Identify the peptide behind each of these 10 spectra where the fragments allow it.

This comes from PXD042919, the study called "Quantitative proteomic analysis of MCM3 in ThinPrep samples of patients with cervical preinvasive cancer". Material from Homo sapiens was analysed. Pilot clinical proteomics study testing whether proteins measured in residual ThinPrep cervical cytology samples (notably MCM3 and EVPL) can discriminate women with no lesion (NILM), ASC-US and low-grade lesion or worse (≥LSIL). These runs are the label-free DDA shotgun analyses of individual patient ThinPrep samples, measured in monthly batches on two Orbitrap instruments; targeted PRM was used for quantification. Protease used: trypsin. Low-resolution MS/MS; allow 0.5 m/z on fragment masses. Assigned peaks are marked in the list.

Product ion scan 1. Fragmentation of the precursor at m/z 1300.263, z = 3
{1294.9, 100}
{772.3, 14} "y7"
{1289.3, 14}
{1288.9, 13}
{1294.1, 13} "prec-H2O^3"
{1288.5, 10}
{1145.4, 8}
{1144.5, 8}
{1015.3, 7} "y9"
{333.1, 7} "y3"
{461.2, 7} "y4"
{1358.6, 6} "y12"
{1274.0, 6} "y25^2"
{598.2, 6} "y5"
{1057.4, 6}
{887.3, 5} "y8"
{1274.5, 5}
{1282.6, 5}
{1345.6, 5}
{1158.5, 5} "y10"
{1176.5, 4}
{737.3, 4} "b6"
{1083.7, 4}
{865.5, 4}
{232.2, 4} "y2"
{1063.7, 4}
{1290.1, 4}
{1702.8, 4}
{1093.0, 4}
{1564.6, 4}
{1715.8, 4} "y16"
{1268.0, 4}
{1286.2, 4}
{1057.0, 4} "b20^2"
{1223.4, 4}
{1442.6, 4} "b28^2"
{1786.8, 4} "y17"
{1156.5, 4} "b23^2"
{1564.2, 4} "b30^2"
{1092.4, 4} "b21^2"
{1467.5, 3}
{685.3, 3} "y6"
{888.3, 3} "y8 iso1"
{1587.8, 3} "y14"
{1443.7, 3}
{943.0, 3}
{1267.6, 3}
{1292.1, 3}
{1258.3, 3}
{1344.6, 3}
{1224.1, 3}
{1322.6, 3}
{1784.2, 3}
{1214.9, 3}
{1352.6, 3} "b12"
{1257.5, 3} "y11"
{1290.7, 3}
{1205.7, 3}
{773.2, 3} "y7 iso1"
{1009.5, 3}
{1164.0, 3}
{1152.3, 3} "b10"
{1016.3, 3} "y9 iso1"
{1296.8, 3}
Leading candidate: EQDRAHQTGETVTGSGTQTQAGATQTVE(+14.02)QDSSHQTGR [85%]
Calculated mass: 3897.7710 Da
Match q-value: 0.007
Protein's organism: Homo sapiens
Measured neutral mass: 3897.767 Da

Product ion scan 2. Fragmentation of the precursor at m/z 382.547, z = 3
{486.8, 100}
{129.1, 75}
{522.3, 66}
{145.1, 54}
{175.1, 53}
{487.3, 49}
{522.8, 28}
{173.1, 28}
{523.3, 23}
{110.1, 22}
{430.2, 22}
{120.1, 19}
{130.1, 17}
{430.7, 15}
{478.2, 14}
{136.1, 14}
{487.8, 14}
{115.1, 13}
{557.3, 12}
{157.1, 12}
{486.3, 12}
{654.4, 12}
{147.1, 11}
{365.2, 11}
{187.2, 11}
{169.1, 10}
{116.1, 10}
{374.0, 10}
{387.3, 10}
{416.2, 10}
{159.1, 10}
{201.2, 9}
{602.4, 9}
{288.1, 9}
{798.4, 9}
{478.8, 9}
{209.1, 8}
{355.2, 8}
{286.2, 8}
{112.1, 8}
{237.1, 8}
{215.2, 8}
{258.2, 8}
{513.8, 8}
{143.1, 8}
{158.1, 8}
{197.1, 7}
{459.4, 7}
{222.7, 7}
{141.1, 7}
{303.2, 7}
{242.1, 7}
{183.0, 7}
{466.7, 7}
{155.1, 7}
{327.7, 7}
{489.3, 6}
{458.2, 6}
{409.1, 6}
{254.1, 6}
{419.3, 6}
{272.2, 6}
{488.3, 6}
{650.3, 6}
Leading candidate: not identified
Measured neutral mass: 1144.619 Da

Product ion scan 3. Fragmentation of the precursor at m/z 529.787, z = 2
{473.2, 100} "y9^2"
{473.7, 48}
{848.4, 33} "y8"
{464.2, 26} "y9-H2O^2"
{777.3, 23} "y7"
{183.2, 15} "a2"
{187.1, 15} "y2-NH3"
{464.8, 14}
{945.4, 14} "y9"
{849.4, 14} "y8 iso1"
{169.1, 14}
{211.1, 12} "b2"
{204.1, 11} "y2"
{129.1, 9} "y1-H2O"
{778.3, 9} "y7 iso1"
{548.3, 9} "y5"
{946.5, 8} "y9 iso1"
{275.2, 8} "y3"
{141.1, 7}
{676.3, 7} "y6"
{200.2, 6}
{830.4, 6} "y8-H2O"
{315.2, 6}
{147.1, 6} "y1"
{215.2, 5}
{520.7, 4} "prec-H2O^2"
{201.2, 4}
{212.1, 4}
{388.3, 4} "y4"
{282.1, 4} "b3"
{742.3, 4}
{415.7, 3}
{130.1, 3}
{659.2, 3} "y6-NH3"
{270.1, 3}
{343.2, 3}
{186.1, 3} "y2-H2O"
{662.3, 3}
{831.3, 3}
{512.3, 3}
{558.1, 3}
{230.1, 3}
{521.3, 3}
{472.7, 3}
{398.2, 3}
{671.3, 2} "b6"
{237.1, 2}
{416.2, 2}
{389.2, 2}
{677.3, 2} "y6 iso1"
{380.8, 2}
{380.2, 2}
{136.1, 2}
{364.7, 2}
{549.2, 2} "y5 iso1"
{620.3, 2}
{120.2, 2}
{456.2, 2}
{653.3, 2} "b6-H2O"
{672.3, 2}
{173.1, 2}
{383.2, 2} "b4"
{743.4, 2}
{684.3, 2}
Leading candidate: LPATQC(+57.02)LAGK [99%]
Calculated mass: 1057.5590 Da
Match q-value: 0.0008
Protein's organism: Homo sapiens
Measured neutral mass: 1057.559 Da

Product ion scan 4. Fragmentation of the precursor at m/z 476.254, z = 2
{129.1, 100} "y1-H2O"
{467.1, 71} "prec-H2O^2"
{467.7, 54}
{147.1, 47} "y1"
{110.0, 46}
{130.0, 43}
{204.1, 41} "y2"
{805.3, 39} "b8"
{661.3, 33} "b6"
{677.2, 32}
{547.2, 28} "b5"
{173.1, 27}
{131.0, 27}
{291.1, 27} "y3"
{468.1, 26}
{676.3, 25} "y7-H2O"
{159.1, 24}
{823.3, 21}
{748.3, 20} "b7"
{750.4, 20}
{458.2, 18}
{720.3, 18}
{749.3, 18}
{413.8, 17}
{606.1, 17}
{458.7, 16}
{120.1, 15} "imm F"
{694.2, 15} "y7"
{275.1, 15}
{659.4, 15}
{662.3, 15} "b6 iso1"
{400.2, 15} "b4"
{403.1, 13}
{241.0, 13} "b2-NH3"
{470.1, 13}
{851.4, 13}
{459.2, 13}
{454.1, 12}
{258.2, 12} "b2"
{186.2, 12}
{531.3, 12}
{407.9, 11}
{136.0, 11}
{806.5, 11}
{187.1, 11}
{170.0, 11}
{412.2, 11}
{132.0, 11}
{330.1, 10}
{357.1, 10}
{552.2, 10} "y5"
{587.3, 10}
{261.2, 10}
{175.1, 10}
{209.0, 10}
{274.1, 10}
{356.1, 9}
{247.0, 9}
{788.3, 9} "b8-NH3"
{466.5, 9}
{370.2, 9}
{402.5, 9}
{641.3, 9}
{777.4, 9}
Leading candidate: TRAAFNSGK [99%]
Calculated mass: 950.4934 Da
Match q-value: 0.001
Protein's organism: Homo sapiens
Measured neutral mass: 950.493 Da

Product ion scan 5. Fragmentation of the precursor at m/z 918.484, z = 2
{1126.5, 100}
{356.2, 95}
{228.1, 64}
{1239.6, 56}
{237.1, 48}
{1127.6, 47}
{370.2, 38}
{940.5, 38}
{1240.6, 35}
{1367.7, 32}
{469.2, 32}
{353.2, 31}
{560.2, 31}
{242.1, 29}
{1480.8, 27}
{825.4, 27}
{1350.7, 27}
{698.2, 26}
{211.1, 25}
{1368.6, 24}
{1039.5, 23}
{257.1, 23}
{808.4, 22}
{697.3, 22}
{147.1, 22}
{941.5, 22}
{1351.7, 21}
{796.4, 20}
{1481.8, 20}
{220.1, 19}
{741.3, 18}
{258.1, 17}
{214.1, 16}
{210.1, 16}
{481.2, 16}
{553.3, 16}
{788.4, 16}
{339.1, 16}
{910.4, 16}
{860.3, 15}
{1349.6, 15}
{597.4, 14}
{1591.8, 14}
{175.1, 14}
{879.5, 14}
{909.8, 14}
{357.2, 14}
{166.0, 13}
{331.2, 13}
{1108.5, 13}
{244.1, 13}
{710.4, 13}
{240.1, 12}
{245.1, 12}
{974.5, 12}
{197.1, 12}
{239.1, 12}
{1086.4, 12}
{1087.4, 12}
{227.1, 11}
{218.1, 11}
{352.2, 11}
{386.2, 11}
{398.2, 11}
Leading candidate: none found
Measured neutral mass: 1834.953 Da

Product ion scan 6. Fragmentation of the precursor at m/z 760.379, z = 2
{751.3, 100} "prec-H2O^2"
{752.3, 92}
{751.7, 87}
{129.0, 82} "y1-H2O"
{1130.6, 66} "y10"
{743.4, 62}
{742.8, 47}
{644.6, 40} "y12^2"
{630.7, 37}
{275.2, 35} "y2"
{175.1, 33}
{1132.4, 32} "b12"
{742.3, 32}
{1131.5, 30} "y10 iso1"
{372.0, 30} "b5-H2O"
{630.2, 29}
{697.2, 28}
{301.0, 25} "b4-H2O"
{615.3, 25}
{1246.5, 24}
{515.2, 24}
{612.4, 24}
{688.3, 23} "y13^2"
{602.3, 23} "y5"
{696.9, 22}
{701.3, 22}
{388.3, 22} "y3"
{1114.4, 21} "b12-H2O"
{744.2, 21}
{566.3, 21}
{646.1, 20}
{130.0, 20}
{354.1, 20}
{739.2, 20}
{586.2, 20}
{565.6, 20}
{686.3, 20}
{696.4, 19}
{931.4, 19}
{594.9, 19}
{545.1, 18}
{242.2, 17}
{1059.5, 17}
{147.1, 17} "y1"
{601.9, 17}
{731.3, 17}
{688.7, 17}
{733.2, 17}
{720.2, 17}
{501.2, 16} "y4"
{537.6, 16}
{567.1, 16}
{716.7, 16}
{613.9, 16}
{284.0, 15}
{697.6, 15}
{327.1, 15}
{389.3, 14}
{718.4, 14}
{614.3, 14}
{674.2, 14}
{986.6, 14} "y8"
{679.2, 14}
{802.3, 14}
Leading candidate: SGSSAGSSC(+57.02)HTILKK [99%]
Calculated mass: 1518.7460 Da
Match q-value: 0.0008
Protein's organism: Homo sapiens
Measured neutral mass: 1518.743 Da

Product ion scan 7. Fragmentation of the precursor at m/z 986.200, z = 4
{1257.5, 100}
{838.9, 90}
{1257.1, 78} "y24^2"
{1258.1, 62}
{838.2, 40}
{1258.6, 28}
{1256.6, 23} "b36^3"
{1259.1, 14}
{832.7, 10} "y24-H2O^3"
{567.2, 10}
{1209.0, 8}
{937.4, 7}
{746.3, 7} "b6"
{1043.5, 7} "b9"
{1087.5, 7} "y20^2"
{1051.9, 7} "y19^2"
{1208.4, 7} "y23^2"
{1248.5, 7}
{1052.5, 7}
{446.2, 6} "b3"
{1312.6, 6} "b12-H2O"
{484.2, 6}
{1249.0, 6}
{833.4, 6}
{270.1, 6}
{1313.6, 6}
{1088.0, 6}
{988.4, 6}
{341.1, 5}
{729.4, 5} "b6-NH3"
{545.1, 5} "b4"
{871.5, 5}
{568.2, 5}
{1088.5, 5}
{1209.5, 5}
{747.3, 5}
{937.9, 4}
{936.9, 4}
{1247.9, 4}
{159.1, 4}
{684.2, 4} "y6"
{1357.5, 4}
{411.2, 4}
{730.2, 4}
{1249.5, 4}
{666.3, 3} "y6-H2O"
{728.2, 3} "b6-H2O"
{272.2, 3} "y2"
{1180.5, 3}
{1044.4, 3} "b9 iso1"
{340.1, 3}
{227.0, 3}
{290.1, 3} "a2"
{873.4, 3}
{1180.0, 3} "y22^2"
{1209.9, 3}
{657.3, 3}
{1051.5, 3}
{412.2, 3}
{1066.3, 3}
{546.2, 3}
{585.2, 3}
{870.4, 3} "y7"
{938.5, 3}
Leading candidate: WMQVSNPEAGETVPGGQAQTGASTESGRQ(+0.98)EWSSTHPR [60%]; alternatively WMQVSNPEAGETVPGGQAQ(+0.98)TGASTESGRQEWSSTHPR [15%]; alternatively WMQVSNPEAGETVPGGQ(+0.98)AQTGASTESGRQEWSSTHPR [5%]
The fragments leave the site open.
Measured neutral mass: 3940.771 Da

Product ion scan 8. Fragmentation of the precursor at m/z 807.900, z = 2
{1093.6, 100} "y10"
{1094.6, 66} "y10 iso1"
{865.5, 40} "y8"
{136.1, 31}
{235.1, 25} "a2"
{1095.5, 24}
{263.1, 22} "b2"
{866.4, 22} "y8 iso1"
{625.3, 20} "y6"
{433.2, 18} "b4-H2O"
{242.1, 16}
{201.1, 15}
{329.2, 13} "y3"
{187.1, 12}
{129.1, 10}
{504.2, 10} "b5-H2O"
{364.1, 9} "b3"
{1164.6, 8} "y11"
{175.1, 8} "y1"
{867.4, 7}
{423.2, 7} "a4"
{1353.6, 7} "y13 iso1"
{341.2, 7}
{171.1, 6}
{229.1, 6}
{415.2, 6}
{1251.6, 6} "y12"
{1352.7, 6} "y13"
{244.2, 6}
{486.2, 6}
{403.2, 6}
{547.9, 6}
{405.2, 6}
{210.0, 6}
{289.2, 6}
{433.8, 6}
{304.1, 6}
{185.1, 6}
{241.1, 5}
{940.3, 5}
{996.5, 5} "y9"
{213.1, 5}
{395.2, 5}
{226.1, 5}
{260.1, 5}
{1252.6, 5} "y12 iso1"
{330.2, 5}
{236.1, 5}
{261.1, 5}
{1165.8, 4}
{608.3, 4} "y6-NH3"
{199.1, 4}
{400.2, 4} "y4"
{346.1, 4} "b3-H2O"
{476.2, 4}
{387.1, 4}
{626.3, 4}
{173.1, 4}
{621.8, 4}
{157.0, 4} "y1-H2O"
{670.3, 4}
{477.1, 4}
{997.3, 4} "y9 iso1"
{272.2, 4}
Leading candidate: YVTSAPMPE(+14.02)PQAPGR [90%]
Calculated mass: 1613.7872 Da
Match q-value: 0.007
Measured neutral mass: 1613.785 Da

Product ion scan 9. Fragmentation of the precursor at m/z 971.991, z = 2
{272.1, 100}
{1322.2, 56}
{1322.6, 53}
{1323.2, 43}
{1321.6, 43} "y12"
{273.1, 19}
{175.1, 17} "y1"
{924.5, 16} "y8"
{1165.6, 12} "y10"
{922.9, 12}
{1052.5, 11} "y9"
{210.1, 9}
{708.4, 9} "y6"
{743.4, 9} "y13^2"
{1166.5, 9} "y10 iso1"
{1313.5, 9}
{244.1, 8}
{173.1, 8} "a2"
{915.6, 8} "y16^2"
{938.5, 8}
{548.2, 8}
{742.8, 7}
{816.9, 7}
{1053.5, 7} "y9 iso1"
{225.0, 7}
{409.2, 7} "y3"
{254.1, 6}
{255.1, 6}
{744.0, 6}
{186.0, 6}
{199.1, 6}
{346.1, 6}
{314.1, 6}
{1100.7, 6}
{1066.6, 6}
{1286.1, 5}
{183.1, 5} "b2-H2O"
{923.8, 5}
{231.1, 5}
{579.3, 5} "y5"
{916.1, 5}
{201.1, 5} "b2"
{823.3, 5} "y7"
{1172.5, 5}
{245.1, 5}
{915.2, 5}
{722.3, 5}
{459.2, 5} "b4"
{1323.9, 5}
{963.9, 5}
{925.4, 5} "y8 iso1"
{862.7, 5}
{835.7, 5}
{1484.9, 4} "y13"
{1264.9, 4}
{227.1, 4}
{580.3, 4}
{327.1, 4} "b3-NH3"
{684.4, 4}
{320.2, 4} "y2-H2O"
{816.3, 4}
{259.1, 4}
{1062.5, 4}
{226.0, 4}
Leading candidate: LSE(+14.02)DYGVLKTDEGIAYR [80%]; alternatively LSED(+14.02)YGVLKTDEGIAYR [10%]
The fragments leave the site open.
Protein's organism: Homo sapiens
Measured neutral mass: 1941.967 Da

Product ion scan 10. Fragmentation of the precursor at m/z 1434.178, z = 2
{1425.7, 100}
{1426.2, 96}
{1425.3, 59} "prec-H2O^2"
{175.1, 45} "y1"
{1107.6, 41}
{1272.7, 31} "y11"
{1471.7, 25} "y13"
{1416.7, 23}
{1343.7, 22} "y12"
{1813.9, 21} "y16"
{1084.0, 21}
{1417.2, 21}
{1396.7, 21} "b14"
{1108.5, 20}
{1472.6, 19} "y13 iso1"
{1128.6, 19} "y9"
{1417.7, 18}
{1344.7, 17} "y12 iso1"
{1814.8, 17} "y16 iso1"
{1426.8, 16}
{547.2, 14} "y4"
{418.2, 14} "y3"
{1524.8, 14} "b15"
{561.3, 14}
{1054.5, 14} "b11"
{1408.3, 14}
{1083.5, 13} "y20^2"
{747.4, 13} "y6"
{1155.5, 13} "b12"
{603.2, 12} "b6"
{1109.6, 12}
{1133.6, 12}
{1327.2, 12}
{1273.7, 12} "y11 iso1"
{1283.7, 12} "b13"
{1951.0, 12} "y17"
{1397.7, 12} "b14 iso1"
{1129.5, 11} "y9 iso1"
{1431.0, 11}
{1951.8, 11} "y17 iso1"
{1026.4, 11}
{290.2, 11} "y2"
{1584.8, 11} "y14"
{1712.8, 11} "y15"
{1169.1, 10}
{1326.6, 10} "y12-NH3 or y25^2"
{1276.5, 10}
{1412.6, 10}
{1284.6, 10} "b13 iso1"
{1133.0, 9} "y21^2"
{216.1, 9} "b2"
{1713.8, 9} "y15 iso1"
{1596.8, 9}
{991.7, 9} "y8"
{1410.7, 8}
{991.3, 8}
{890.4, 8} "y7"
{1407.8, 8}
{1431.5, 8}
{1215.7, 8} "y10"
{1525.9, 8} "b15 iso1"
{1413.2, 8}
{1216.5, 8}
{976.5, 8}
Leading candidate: SQTSQAVTGGHTQIQAGSHTE(+14.02)TVEQDR [85%]
Calculated mass: 2866.3442 Da
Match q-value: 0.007
Protein's organism: Homo sapiens
Measured neutral mass: 2866.341 Da